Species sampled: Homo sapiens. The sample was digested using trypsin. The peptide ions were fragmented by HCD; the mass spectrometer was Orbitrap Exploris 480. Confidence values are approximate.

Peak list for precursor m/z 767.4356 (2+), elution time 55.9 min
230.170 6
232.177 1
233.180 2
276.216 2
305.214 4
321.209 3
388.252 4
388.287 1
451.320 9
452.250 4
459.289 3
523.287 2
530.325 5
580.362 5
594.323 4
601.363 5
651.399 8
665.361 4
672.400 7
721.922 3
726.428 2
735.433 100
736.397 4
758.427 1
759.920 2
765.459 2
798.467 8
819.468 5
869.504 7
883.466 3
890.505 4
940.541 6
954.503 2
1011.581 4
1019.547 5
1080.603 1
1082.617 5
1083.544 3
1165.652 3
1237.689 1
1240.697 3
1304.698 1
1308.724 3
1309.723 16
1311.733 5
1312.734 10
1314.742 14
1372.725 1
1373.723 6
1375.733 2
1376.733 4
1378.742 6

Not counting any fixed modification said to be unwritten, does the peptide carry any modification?
Yes, specifically a TMTpro tag on the N-terminus, oxidation on M1 and a TMTpro tag on K9.

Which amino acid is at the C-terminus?
K (lysine).

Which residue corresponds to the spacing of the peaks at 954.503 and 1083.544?
The step is 129.041; glutamate (E) has residue mass 129.043 and matches it.

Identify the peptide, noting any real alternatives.
(+304.21)-M(+15.99)AAAAFAEK(+304.21)
Confidence: 99%

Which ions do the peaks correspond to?
| m/z | ion |
|---|---|
| 451.32 | y1 |
| 580.36 | y2 |
| 651.40 | y3 |
| 798.47 | y4 |
| 869.50 | y5 |
| 940.54 | y6 |
| 1011.58 | y7 |
| 1082.62 | y8 |
| 452.25 | b1 |
| 523.29 | b2 |
| 594.32 | b3 |
| 665.36 | b4 |
| 736.40 | b5 |
| 883.47 | b6 |
| 954.50 | b7 |
| 1083.54 | b8 |
| 459.29 | b2-CH4SO |
| 530.33 | b3-CH4SO |
| 601.36 | b4-CH4SO |
| 672.40 | b5-CH4SO |
| 819.47 | b6-CH4SO |
| 890.51 | b7-CH4SO |
| 1019.55 | b8-CH4SO |
| 735.43 | precursor-CH4SO 2+ |
| 758.43 | precursor-H2O 2+ |
| 305.21 | intact tag |

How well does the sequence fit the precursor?
Error in ppm: +3.2 (calculated m/z 767.4332).